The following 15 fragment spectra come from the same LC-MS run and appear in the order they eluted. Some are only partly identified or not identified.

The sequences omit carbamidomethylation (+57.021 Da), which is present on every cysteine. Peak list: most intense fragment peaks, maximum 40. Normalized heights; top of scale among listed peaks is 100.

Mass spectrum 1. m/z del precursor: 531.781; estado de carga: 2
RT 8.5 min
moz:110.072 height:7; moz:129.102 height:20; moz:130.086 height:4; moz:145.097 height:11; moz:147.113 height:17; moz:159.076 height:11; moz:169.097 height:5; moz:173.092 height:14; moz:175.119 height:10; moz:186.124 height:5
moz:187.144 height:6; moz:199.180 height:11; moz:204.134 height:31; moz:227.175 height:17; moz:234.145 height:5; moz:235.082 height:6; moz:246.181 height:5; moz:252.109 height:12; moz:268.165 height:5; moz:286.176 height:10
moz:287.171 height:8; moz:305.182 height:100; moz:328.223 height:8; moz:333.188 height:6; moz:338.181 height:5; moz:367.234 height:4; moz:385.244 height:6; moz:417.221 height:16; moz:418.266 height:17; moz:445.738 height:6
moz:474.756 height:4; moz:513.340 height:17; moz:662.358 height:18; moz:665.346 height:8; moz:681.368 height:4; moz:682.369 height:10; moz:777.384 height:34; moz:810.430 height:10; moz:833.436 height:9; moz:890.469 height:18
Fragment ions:
145.097 → a2
173.092 → b2
175.119 → y1
268.165 → b3-H2O
286.176 → b3
333.188 → y3
445.738 → y7^2
662.358 → y5
777.384 → y6
890.469 → y7
Top candidate: ATLDSK(gg)SAR
Confidence: very strong
Matched intensity: 25%
Bond coverage: 5 of 8
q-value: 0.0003
From protein: OTU (Ovarian tumor)-like cysteine protease (A0A0F7SYA2)
Measured neutral mass: 1061.547 Da

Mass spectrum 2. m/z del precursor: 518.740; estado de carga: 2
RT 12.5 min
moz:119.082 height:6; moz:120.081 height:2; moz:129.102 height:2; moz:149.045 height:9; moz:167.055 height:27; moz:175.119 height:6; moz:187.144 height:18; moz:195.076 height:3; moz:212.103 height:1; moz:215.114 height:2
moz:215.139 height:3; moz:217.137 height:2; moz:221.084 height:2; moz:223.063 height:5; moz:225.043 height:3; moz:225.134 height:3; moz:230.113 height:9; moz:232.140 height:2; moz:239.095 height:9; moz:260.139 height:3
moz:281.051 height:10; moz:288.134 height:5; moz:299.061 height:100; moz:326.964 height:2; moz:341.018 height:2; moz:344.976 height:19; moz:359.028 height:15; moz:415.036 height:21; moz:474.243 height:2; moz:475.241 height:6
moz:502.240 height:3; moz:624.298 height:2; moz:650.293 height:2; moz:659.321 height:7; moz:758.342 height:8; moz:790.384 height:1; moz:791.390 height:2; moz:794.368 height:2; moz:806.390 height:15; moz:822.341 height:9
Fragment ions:
175.119 → y1
187.144 → a2
215.139 → b2
650.293 → y5
758.342 → y7-CH4SO
822.341 → y7
Top candidate: TLGDQM(ox)EAR
Confidence: strong
Matched intensity: 13%
Bond coverage: 3 of 8
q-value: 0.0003
From protein: Ribosomal protein L19 (A0A0F7SLK1)
Measured neutral mass: 1035.465 Da

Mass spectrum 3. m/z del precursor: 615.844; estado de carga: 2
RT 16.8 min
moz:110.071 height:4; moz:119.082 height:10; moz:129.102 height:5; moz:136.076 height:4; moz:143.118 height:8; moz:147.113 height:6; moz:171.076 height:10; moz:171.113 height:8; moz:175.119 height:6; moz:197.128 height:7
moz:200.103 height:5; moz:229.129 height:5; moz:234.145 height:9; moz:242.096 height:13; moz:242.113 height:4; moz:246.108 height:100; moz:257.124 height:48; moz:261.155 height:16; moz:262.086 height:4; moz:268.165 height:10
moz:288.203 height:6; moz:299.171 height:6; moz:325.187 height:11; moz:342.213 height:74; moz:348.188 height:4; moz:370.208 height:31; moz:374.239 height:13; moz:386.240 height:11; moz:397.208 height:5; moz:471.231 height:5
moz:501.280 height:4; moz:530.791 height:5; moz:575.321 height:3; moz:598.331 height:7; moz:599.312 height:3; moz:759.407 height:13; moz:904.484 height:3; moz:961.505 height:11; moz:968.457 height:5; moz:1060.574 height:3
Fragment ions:
129.102 → y1-H2O
143.118 → a2
147.113 → y1
171.113 → b2
261.155 → y3
348.188 → y4
530.791 → y10^2
904.484 → y8
961.505 → y9
1060.574 → y10
Top candidate: GIVGSQK(gg)VSGGK
Confidence: strong
Matched intensity: 14%
Bond coverage: 6 of 11
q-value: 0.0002
From protein: Golgi apparatus membrane protein TVP38 (A0A0F7SE83)
Measured neutral mass: 1229.673 Da

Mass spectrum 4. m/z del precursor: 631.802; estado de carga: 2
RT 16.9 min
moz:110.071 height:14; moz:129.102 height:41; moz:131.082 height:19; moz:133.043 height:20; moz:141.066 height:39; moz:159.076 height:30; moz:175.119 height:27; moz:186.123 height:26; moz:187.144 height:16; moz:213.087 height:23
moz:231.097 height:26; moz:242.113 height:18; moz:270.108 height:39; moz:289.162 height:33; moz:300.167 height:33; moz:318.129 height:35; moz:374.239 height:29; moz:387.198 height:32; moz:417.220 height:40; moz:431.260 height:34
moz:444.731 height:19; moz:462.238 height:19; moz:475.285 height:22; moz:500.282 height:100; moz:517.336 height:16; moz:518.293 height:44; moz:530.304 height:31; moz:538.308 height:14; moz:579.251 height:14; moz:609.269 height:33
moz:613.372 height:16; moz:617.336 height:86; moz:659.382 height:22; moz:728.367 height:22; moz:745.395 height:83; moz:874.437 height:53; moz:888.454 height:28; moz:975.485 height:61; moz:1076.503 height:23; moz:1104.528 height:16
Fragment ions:
131.082 → a2
141.066 → b2-H2O
159.076 → b2
175.119 → y1
213.087 → internal TE-H2O
231.097 → internal TE
270.108 → b3-H2O
289.162 → y2
300.167 → y5-H2O^2
417.220 → y3
530.304 → y4
617.336 → y5
728.367 → y6-NH3
745.395 → y6
874.437 → y7
975.485 → y8
1104.528 → y9
Top candidate: GTETEQSLQNR
Confidence: very strong
Matched intensity: 51%
Bond coverage: 9 of 10
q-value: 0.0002
From protein: Guanylate kinase (A0A0F7SMX5)
Measured neutral mass: 1261.589 Da

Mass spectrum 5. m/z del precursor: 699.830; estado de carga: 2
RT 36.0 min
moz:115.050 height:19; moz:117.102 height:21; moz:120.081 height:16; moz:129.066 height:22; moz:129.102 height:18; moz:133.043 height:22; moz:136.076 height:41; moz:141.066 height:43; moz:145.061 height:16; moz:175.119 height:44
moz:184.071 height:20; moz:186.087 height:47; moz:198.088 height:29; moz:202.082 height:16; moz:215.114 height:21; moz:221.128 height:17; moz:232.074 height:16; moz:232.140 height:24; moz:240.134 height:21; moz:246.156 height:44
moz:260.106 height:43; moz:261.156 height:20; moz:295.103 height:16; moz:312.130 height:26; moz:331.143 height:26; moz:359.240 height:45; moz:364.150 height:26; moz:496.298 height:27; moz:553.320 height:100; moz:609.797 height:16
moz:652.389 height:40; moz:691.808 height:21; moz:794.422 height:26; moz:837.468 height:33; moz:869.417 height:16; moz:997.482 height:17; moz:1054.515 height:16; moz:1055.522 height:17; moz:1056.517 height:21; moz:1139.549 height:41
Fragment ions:
129.102 → y1-H2O
133.043 → imm C(cam)
136.076 → imm Y
260.106 → b2
331.143 → b3
869.417 → y7
997.482 → y8
1139.549 → y10
Top candidate: VCAAQTNACYLK
Confidence: strong
Matched intensity: 20%
Bond coverage: 4 of 11
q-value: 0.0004
From protein: 26S proteasome regulatory subunit 6A (A0A0F7SF99)
Measured neutral mass: 1397.645 Da

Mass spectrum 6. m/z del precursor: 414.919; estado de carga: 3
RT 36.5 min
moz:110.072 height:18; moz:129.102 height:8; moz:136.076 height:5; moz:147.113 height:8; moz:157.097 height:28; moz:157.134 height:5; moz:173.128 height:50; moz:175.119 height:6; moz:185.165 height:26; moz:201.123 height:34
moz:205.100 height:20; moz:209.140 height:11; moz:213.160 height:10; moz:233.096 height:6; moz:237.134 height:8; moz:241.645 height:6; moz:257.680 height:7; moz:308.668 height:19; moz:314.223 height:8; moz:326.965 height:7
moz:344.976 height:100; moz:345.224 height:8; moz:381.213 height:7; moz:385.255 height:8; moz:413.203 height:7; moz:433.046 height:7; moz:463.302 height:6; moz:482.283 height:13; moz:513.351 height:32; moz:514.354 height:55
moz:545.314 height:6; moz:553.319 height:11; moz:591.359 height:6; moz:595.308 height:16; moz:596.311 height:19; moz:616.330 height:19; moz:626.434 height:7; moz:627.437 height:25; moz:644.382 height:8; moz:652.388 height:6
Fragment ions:
110.072 → imm H
175.119 → y1
209.140 → a2
237.134 → b2
241.645 → y4^2
345.224 → y3
463.302 → b4
482.283 → y4
553.319 → y5
591.359 → b5
652.388 → y6
Top candidate: HVILQVAHGIR
Confidence: strong
Matched intensity: 15%
Bond coverage: 7 of 10
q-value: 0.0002
From protein: Serine threonine-protein kinase (A0A0F7SX80)
Measured neutral mass: 1241.735 Da

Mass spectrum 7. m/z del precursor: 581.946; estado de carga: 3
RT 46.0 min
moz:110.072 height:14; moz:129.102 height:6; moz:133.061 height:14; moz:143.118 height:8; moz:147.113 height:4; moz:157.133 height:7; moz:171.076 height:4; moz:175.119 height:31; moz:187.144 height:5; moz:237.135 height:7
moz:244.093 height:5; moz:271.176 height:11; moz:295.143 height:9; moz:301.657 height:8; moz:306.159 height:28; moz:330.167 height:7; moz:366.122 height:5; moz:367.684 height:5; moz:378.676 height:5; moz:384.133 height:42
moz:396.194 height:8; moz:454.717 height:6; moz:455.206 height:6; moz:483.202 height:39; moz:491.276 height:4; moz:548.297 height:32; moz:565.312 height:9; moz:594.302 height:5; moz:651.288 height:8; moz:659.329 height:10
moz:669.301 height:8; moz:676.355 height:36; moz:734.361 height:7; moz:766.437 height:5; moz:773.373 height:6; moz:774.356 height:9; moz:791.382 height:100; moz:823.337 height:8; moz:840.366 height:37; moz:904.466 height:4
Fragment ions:
110.072 → imm H
175.119 → y1
237.135 → internal HV
244.093 → internal DQ
306.159 → y2
330.167 → y4-NH3^2
366.122 → b3-H2O
384.133 → b3
396.194 → y5^2
455.206 → a4
483.202 → b4
548.297 → y3
651.288 → b6-H2O
659.329 → y4-NH3
669.301 → b6
676.355 → y4
773.373 → y5-H2O
774.356 → y5-NH3
791.382 → y5
823.337 → b8-NH3
840.366 → b8
904.466 → y6
Top candidate: DMHVVSNGIDQK(gg)MR
Confidence: very strong
Matched intensity: 78%
Bond coverage: 9 of 13
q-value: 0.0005
From protein: 40s ribosomal protein s18 (A0A0F7SU66)
Measured neutral mass: 1742.816 Da

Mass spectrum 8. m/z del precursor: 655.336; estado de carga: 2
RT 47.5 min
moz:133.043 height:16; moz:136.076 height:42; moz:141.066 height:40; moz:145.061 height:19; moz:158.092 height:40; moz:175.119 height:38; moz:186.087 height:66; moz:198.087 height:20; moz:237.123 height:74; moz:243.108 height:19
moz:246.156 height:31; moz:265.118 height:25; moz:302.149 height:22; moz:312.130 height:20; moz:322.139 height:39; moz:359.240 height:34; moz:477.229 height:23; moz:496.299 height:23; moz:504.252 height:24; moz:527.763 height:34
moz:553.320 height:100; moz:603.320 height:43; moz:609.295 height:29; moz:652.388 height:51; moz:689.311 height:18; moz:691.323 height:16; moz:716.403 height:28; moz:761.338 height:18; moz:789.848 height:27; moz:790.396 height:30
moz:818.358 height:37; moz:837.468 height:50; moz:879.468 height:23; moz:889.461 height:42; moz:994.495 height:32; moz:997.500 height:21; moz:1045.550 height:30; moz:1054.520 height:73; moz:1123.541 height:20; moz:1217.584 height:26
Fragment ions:
136.076 → imm Y
237.123 → a2
265.118 → b2
322.139 → b3
477.229 → y5
691.323 → y7
790.396 → y8
889.461 → y9
1045.550 → y11
Top candidate: TYGVVVVDGSGEK
Confidence: very strong
Matched intensity: 24%
Bond coverage: 6 of 12
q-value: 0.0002
From protein: Permease of the major facilitator superfamily (A0A0F7SV39)
Measured neutral mass: 1308.657 Da
Another precursor seems to contribute: GGAGSGGGSCYGCGQVGHLAR (3+, m/z 655.62): y1 175.119, b3 186.087, b4 243.108, y2 246.156, y3 359.240, y4 496.299, y5 553.320, y6 652.388, y8 837.468, y9 997.500, y10 1054.520, y11 1217.584

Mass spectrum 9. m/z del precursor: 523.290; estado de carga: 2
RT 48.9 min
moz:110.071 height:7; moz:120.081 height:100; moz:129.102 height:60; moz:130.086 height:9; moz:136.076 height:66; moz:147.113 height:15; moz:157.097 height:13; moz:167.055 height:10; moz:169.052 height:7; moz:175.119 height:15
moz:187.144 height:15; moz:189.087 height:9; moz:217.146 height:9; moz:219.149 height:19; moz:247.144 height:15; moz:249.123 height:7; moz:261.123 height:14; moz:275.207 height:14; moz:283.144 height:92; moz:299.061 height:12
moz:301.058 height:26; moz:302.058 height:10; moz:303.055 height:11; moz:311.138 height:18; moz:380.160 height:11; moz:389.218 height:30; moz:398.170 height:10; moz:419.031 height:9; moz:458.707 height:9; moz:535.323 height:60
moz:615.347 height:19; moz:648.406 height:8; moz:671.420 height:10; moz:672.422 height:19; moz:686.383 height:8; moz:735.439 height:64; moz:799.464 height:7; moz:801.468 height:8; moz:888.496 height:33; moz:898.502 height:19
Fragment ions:
120.081 → imm F
129.102 → y1-H2O
130.086 → y1-NH3
136.076 → imm Y
147.113 → y1
261.123 → internal PY
275.207 → y2
283.144 → a2
311.138 → b2
380.160 → b3-H2O
389.218 → internal PYK
398.170 → b3
535.323 → y4
648.406 → y5
735.439 → y6
898.502 → y7
Top candidate: FYSLPYKK
Confidence: very strong
Matched intensity: 66%
Bond coverage: 6 of 7
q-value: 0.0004
From protein: Large ribosomal subunit protein bL27m (A0A0F7SPS7)
Measured neutral mass: 1044.565 Da

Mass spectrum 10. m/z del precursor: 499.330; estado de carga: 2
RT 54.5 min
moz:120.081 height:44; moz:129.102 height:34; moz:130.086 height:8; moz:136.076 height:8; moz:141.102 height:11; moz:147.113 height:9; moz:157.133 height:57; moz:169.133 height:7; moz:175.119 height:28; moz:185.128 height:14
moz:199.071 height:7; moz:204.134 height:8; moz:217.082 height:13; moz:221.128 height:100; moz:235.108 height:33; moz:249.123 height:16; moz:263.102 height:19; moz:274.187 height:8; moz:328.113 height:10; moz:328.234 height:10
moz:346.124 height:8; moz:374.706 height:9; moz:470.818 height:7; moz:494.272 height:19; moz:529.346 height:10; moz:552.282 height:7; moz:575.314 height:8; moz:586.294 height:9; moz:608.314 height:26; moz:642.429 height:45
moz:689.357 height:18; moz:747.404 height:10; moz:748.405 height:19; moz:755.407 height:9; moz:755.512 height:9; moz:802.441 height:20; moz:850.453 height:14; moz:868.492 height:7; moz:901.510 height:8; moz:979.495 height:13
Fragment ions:
175.119 → y1
328.234 → a2
529.346 → y4
642.429 → y5
755.512 → y6
Top candidate: K(gg)ILQLLR
Confidence: strong
Matched intensity: 14%
Bond coverage: 4 of 6
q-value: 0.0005
Measured neutral mass: 996.645 Da

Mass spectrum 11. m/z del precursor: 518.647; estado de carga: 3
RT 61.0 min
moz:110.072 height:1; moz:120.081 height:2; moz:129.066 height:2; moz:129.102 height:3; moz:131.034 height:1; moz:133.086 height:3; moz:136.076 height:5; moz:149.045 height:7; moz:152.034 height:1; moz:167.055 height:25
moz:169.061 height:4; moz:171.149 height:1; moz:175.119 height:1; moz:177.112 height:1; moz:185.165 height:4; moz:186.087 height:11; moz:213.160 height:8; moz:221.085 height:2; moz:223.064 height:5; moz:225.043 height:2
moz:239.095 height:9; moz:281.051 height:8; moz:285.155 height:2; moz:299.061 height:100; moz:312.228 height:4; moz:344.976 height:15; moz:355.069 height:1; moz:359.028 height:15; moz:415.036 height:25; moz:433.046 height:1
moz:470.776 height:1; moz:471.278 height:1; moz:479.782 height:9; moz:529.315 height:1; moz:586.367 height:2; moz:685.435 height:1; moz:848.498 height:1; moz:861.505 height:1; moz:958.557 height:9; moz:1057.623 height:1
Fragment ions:
129.102 → y1-H2O
169.061 → b2-NH3
186.087 → b2
285.155 → b3
470.776 → y9-H2O^2
471.278 → y9-H2O^2 isotope
479.782 → y9^2
529.315 → y10^2
861.505 → y8
958.557 → y9
1057.623 → y10
Top candidate: GQVIVVPGTIESVKK
Confidence: strong
Matched intensity: 15%
Bond coverage: 5 of 14
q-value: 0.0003
From protein: Elongation factor Tu (A0A0F7SMP1)
Measured neutral mass: 1552.919 Da

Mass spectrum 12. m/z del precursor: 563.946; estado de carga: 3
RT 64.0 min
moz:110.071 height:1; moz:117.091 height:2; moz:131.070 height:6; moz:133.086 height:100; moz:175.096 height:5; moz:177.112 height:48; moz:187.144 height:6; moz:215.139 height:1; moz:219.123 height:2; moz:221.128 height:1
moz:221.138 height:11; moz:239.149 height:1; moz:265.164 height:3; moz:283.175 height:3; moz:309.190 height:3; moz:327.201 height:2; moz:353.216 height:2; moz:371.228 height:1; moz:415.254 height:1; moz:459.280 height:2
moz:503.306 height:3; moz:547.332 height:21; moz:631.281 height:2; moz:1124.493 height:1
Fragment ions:
110.071 → imm H
187.144 → a2
215.139 → b2
631.281 → y11^2
1124.493 → y10
Top candidate: TIITHGMVLDDSMEK
Confidence: weak
Measured neutral mass: 1688.816 Da

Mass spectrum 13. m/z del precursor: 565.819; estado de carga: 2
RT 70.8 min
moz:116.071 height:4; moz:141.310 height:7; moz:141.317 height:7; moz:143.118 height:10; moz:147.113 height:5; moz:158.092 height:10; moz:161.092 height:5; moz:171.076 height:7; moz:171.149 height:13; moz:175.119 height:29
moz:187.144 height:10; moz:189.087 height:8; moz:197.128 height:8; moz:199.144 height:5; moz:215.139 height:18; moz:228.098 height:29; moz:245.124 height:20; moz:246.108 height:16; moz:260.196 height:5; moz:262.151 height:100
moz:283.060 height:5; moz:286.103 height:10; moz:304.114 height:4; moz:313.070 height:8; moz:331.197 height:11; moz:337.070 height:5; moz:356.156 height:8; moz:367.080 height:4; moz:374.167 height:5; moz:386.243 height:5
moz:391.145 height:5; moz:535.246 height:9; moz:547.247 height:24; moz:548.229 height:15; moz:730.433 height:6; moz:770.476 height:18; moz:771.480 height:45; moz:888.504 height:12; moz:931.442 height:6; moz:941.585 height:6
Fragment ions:
147.113 → y1
215.139 → a2
260.196 → y2
730.433 → y6
888.504 → y8
Top candidate: EISAEELVIK
Confidence: strong
Matched intensity: 9%
Bond coverage: 4 of 9
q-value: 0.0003
From protein: 60s ribosomal protein l17 l23 (A0A0F7SFQ5)
Measured neutral mass: 1129.623 Da

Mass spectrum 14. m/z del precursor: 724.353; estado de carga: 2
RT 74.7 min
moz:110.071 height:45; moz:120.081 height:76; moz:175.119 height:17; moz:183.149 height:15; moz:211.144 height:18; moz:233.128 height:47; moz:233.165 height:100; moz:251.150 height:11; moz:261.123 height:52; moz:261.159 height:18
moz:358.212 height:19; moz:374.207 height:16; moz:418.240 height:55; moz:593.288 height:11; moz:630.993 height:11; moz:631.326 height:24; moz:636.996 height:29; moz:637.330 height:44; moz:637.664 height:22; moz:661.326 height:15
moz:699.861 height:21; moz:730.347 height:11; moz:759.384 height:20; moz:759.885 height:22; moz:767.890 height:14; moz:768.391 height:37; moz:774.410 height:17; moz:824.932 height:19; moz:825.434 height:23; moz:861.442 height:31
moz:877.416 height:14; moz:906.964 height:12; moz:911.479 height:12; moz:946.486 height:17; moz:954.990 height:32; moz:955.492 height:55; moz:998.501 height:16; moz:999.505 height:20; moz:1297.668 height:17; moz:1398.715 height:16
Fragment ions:
120.081 → imm F
175.119 → y1
Top candidate: SGFEGPWVTNPTR
Confidence: weak
Measured neutral mass: 1446.691 Da
Another precursor seems to contribute: FIPYLHTGLQHSLQDSGVR (3+, m/z 723.38): b2 261.159, b3 358.212, y4 418.240, y6 661.326, y7 774.410, y8 861.442, y9 998.501

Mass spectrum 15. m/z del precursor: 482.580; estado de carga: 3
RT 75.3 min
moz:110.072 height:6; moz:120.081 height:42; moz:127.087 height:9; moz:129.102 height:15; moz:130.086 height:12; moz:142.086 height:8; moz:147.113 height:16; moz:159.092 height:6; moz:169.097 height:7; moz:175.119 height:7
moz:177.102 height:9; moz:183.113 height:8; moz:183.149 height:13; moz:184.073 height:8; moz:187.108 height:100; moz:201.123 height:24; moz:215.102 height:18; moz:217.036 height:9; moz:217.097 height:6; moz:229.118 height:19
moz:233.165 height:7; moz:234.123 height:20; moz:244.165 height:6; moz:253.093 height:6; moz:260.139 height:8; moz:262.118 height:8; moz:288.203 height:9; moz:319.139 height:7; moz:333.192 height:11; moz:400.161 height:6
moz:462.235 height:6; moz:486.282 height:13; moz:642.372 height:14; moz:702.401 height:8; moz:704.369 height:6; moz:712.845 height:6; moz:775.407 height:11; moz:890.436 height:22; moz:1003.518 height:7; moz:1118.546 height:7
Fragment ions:
129.102 → y1-H2O
130.086 → y1-NH3
147.113 → y1
159.092 → imm W
187.108 → a2
201.123 → internal LD-CO
215.102 → b2
229.118 → internal LD
333.192 → y2
462.235 → y3
704.369 → y4
775.407 → y5
890.436 → y6
1003.518 → y7
1118.546 → y8
Top candidate: DVLDLDAK(gg)EWK
Confidence: very strong
Matched intensity: 53%
Bond coverage: 9 of 10
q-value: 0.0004
From protein: Zuotin and related molecular chaperones (DnaJ superfamily), contains DNA-binding domains (A0A0F7SL72)
Measured neutral mass: 1444.718 Da

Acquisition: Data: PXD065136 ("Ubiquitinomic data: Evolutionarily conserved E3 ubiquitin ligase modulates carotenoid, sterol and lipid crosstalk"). Sample species: Phaffia rhodozyma. The study asks how the E3 ubiquitin ligase PTR1 regulates carotenoid, sterol and lipid metabolism in the astaxanthin-producing yeast Xanthophyllomyces dendrorhous. Ubiquitinated peptides from wild-type strain CBS 6938 cells were compared with those from a PTR1-disrupted mutant. Recorded for this sample: strain: CBS 6938; material: cells; time: 12 h culture; extract: K-ε-GG ubiquitin remnant peptide enrichment. Enzyme used for proteolysis: trypsin. Run on Q Exactive HF-X, fragmented with HCD.